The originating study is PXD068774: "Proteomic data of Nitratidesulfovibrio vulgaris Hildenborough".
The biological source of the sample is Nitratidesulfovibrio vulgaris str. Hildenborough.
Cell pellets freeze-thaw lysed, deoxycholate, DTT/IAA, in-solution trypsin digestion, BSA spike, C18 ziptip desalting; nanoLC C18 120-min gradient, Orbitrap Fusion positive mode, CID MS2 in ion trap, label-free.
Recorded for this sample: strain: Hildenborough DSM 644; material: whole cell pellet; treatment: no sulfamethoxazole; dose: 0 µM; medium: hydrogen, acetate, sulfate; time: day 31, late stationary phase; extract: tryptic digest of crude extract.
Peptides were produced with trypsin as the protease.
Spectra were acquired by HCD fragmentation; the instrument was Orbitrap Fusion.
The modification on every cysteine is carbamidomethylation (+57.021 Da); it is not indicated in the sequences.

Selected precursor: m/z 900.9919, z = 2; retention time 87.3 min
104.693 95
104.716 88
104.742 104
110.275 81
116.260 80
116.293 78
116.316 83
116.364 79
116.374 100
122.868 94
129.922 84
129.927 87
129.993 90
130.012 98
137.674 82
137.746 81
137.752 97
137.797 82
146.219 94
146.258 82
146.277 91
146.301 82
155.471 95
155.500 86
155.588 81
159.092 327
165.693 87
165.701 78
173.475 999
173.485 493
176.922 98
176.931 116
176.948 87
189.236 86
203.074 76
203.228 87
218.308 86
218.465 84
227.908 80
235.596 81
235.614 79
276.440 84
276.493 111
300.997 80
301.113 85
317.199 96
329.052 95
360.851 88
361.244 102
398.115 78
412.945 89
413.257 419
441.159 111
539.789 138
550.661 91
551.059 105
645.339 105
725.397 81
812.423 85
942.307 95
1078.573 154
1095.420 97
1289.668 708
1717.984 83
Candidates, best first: {"LLWVPNPGQAPQPLDR": "90%"}
PTMs: none
Monoisotopic mass: 1799.9683 Da
Protein: DNA repair protein RecN (recN, Q728Y9)
Residues: 398-413
Measured neutral mass: 1799.969 Da
Order not fixed by the main ion series: L1-W3, P5-N6, P7-A10, P11-R16
Explained peaks:
159.092: immonium W
413.257: b3
539.789: y10++
645.339: y12++
725.397: y6
1078.573: y10
1289.668: y12